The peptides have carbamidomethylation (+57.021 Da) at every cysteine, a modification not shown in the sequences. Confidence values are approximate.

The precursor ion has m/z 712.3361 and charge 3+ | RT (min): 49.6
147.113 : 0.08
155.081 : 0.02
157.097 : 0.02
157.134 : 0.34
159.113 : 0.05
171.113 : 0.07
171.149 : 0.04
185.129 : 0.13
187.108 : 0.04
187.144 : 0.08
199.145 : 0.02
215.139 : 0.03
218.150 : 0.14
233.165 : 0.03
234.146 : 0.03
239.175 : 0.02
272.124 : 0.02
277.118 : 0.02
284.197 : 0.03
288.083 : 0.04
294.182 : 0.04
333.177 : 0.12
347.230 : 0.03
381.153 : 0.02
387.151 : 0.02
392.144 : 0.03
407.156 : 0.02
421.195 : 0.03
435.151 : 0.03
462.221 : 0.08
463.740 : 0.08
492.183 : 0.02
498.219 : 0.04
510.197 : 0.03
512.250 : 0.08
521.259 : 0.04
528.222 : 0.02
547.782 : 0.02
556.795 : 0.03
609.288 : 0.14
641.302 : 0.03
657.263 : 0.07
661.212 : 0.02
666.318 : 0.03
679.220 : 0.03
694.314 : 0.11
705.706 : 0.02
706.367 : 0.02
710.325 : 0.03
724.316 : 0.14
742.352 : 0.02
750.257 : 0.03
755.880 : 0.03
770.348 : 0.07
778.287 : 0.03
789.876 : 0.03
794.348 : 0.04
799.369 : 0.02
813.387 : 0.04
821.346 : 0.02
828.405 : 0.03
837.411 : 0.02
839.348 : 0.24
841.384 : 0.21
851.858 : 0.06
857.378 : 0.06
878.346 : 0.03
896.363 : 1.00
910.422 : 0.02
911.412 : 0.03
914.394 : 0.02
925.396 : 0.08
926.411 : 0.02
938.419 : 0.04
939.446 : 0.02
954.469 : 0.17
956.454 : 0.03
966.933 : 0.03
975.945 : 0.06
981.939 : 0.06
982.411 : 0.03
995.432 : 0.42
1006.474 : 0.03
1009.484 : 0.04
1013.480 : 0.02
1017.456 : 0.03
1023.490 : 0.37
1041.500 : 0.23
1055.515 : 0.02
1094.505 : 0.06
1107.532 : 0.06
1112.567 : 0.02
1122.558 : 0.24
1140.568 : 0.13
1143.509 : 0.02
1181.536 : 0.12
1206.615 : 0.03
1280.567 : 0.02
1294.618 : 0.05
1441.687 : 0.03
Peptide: ALENEHFISVVGDDFEDAK
P(correct): 99%
Error: +0.5 ppm; Explained intensity: 75%; Cleavages seen: 16 of 18; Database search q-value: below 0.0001; From protein: Catabolite repressor/activator (cra, A0A6L9JHL9); Location: 150-168; Organism: Photorhabdus laumondii
Ions assigned: 147.113 (y1), 218.150 (y2), 333.177 (y3), 462.221 (y4), 609.288 (y5), 724.316 (y6), 839.348 (y7), 896.363 (y8), 995.432 (y9), 498.219 (y9^2), 1094.505 (y10), 1181.536 (y11), 1294.618 (y12), 1441.687 (y13), 789.876 (y14^2), 911.412 (y16^2), 975.945 (y17^2), 185.129 (b2), 694.314 (b6), 841.384 (b7), 421.195 (b7^2), 954.469 (b8), 1041.500 (b9), 521.259 (b9^2), 1140.568 (b10), 878.346 (y8-18), 966.933 (y17-18^2), 1023.490 (b9-18), 512.250 (b9-18^2), 1122.558 (b10-18), 157.134 (a2), 666.318 (a6), 813.387 (a7), 1112.567 (a10), 157.097 (VG internal), 159.113 (SV-28 internal), 171.149 (VV-28 internal), 187.108 (SV internal), 199.145 (VV internal), 272.124 (VGD internal), 277.118 (FE internal), 288.083 (GDD internal), 381.153 (NEH internal), 387.151 (VGDD internal), 392.144 (DFE internal), 435.151 (GDDF internal), 510.197 (ENEH internal), 528.222 (NEHF internal)

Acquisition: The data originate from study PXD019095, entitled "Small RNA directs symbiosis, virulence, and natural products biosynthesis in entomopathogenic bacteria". The sample derives from Photorhabdus laumondii. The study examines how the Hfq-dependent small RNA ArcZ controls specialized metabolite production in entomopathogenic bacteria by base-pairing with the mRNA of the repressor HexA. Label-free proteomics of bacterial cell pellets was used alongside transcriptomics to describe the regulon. The digest was prepared with trypsin. MS instrument: Q Exactive.